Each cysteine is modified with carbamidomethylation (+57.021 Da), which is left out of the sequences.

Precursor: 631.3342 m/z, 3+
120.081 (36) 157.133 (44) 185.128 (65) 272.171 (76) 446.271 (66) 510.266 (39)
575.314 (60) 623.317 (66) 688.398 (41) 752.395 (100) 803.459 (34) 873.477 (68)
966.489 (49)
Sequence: DGVLHTPDLAGGALEGITR (0.90)
Mods: none; Molecular formula: C81H134N24O28; Calculated monoisotopic mass: 1890.9799 Da; Error: +0.4 ppm; Intensity explained: 55%; Residues whose order the peaks leave open: D1-T6, P7-A10, G11-A13, G16-R19
Matched peaks: 873.477 [y9], 446.271 [y4], 623.317 [b6], 185.128 [int LA], 575.314 [y5], 157.133 [int LA-CO], 688.398 [y6]

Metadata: Experimental condition: material: biological traces on historical clothing; extract: SDS-PAGE single band, trypsin digest. Cleaved with trypsin. Mass spectrometer: Orbitrap Astral.